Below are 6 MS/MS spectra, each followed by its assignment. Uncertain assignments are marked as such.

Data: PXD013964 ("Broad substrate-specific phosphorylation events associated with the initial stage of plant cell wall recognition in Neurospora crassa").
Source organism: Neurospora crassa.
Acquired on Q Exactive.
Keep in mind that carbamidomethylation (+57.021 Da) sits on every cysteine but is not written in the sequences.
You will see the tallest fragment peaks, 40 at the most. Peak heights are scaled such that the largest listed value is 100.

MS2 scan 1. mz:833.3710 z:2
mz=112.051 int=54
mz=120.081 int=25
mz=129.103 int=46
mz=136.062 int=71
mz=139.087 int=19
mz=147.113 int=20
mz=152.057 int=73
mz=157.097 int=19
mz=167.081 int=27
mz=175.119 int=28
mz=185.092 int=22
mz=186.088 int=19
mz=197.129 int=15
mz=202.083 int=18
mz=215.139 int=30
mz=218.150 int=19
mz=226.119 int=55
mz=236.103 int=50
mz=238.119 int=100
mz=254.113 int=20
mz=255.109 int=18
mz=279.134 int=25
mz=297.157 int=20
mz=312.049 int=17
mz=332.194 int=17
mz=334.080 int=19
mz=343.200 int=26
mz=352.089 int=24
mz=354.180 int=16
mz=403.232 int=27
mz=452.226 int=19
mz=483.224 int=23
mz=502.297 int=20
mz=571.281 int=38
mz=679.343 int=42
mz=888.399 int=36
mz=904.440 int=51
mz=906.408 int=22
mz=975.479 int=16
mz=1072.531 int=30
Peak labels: y1 147.113, y2 218.150, y3 332.194, y4 403.232, y5 502.297, y9 904.440, y10 975.479, y11 1072.531, y1-H2O 129.103, y12-H3PO4 2+ 571.281, a2 215.139, internal PSS[Phospho]-H2O 334.080, internal PSS[Phospho] 352.089
Possible peptides:
1. ELPSS[Phospho]PAATDDVANAK, 85%
2. ELPS[Phospho]SPAATDDVANAK, 15%
The site of the modification is ambiguous.
Chemical formula: C66H109N18O30P

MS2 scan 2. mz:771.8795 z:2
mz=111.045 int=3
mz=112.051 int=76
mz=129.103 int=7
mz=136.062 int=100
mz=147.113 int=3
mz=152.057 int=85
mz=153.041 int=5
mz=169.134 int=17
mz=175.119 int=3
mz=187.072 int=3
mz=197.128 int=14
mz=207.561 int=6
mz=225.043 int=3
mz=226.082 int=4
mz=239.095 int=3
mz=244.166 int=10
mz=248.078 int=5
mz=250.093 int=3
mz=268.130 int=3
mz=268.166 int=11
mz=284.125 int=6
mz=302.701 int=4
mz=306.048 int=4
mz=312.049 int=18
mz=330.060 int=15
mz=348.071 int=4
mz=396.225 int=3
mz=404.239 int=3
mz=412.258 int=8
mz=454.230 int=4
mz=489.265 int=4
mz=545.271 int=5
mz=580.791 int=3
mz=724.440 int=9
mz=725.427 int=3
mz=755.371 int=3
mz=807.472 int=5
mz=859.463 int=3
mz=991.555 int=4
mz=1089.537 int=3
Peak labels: none
Possible peptides: none found

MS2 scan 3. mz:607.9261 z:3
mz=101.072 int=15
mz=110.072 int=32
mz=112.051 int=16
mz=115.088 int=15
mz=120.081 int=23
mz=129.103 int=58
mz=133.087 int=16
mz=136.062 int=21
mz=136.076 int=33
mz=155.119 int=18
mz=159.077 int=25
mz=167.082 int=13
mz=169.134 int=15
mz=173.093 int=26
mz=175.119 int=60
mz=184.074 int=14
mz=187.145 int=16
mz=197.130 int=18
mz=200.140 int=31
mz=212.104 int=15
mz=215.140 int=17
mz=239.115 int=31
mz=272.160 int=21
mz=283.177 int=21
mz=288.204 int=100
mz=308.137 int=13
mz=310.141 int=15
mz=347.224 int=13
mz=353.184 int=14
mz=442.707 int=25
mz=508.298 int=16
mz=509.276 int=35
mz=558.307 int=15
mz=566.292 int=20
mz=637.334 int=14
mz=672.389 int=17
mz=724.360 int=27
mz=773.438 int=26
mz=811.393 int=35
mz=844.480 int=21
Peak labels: none
Possible peptides: no confident match

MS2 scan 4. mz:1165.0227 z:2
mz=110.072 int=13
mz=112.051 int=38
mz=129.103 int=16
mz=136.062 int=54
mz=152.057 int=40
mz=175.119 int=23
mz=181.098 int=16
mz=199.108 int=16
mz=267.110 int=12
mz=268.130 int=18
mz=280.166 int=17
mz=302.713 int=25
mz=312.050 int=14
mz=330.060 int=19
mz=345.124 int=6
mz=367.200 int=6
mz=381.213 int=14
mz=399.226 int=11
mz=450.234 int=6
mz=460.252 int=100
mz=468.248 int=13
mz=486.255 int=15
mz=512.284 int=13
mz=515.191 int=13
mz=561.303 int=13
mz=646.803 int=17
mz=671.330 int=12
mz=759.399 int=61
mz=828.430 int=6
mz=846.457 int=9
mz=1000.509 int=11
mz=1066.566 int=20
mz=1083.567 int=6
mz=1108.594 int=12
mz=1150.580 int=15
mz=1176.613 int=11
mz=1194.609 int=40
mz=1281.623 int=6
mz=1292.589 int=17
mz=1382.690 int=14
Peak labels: none
Possible peptides: unassigned

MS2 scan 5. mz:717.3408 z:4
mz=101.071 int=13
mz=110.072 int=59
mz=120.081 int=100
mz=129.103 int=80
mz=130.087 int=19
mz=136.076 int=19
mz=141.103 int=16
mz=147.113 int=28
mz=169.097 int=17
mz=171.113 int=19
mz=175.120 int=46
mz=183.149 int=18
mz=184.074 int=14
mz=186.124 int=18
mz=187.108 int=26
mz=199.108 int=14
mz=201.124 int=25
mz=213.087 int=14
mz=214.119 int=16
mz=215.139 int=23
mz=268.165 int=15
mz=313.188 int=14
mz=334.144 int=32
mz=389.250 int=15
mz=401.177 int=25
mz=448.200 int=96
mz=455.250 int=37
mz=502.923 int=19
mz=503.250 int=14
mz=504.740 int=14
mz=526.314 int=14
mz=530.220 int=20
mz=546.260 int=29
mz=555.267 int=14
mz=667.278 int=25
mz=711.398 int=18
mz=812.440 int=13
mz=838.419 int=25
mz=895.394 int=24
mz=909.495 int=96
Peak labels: y1 175.120, y3 389.250, y4 526.314, y6 711.398, y7 812.440, y8 909.495, y8 2+ 455.250, b3 401.177, b4 530.220, b5 667.278, b5 2+ 334.144, b7 895.394, b7 2+ 448.200, b8 2+ 504.740, b9 2+ 555.267, y3-H2O 2+ 186.124, b9-H2O 2+ 546.260, internal AP-CO 141.103, internal AP 169.097, internal TP-CO 171.113, internal TP 199.108, internal IT 215.139, Imm-Q 101.071, Imm-H 110.072
Possible peptides:
1. REDEHLDITPTIS[Phospho]QNGAPTNAHLTR, 40%
2. REDEHLDIT[Phospho]PTISQNGAPTNAHLTR, 40%
3. REDEHLDITPT[Phospho]ISQNGAPTNAHLTR, 15%
The site of the modification is ambiguous.

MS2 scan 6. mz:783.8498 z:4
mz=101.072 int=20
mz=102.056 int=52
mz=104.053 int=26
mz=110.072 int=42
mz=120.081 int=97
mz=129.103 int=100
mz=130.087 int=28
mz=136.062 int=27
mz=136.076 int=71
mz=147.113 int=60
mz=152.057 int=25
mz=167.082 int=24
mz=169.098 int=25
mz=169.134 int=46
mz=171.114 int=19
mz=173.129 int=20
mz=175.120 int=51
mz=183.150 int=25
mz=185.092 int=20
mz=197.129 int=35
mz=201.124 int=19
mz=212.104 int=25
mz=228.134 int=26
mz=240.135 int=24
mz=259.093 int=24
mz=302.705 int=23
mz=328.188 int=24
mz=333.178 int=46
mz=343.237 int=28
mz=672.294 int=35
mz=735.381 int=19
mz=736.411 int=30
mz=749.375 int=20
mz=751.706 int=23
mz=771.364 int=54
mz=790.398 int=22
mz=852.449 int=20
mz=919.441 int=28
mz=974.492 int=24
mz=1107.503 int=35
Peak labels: none
Possible peptides: unknown